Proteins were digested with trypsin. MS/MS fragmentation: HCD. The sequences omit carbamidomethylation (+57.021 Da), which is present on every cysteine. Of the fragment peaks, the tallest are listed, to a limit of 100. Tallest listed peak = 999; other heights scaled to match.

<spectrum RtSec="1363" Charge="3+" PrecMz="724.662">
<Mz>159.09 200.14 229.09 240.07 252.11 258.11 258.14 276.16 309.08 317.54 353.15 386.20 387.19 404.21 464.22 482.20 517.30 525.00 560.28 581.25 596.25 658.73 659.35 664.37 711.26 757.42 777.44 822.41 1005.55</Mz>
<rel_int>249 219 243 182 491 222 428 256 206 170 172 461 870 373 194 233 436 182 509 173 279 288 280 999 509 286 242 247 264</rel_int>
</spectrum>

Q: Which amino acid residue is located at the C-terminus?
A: Lysine, written K.

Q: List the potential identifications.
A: HNTENDNNNNNNIFIQEK, probability 99%

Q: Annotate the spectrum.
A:
276.16  y2
404.21  y3
517.30  y4
664.37  y5
777.44  y6
1005.55  y8
252.11  b2
353.15  b3
482.20  b4
596.25  b5
711.26  b6
258.14  y2-H2O
386.20  y3-H2O
387.19  y3-NH3
229.09  internal NN